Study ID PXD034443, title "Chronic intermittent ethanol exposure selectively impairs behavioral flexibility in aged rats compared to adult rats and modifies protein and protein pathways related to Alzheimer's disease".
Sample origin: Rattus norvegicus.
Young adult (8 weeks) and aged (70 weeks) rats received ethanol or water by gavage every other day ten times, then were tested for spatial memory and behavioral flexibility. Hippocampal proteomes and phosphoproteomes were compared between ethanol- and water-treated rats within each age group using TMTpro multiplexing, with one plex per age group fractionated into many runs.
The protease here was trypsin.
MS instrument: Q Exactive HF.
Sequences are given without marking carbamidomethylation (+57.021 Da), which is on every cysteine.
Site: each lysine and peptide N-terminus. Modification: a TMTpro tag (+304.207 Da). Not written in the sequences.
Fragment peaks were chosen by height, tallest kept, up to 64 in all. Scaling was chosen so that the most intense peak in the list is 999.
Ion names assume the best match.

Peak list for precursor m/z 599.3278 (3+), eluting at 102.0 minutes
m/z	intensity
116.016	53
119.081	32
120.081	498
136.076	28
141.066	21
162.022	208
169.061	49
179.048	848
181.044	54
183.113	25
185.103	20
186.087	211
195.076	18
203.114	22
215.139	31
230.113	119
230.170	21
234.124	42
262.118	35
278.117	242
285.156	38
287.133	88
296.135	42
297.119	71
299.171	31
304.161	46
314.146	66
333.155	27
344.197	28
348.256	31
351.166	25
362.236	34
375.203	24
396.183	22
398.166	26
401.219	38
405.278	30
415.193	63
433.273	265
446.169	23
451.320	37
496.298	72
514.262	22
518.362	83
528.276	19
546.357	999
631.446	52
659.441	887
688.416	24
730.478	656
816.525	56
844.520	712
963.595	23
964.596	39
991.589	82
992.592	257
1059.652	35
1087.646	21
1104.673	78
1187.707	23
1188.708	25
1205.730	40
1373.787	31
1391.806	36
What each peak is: y1 = 179.048 | y2 = 278.117 | b1 = 362.236 | b2 = 433.273 | b3 = 546.357 | b4 = 659.441 | b5 = 730.478 | b6 = 844.520 | b7 = 991.589 | b8 = 1104.673 | b9 = 1205.730 | y4-17 = 446.169 | b8-17 = 1087.646 | b9-18 = 1187.707 | a2 = 405.278 | a3 = 518.362 | a4 = 631.446 | a6 = 816.525 | a7 = 963.595 | int AN = 186.087 | int LT = 215.139 | int TQ = 230.113 | int NF-28 = 234.124 | int NF = 262.118 | int GQV = 285.156 | int TQG = 287.133 | int LAN = 299.171 | int QGQ = 314.146 | int ANF = 333.155 | int NFL = 375.203 | int TQGQ = 415.193 | immonium F = 120.081 | b9-18 isotope = 1188.708
Candidates, best first:
1. GALLANFLTQGQVC (confident, 99%)
PTMs: only the fixed ones
Formula: C73[13C]7H131N19[15N]2O23S
Precursor mass error: -0.4 ppm
Matched intensity: 82%
Bond coverage: 11 of 13
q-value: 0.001
Protein match: 4-trimethylaminobutyraldehyde dehydrogenase (Aldh9a1, Q9JLJ3)
Protein's organism: Rattus norvegicus
Termini: one end was not made by the enzyme
Stretches of unproven order: Q10-Q12